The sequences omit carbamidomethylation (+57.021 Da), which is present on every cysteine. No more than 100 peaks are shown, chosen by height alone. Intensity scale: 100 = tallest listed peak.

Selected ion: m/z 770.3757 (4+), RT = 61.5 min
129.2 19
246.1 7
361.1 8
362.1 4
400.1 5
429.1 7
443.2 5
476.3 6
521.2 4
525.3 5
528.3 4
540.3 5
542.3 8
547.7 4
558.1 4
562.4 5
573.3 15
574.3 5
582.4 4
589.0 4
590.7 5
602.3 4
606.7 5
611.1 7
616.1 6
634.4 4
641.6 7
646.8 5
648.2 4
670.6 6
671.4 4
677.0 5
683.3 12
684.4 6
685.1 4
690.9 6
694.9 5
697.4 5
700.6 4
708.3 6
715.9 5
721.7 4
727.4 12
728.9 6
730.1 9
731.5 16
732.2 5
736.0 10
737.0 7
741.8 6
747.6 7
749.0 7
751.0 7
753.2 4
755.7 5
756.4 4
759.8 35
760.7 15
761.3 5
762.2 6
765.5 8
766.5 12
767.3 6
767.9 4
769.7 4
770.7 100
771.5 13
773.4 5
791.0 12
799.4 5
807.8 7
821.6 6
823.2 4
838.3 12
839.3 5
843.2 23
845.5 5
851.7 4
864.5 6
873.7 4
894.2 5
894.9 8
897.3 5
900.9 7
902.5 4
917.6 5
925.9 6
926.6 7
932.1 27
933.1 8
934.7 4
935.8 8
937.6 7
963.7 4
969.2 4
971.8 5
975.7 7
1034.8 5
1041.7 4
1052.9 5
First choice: [+43.0058]-IKNQMVRDEAGNVVEGGWTLHQPDGER
Match probability: 60%
Precursor neutral mass: 3077.474 Da
Assignments:
| m/z | ion |
|---|---|
| 932.1 | y25+++ |
| 129.2 | a1+ |
| 573.3 | y5+ |
| 838.3 | y7+ |
| 791.0 | y14++ |
| 361.1 | y3+ |
| 476.3 | y4+ |
| 799.4 | b14++ |
| 897.3 | y16++ |
| 839.3 | y7+ 13C |
| 574.3 | y5+ 13C |

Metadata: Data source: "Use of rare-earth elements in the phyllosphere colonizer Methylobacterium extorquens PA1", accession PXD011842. The sample comes from Methylorubrum extorquens PA1. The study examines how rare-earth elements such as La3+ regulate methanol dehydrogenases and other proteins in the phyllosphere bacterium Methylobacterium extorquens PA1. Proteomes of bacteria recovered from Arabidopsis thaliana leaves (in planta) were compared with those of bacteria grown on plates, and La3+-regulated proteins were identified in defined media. Sample conditions: strain: PA1; material: bacterial cells. Proteins were cut into peptides with trypsin. The instrument in this experiment was Orbitrap Fusion; ions were fragmented by HCD. Expect fragment mass errors of up to 0.5 m/z.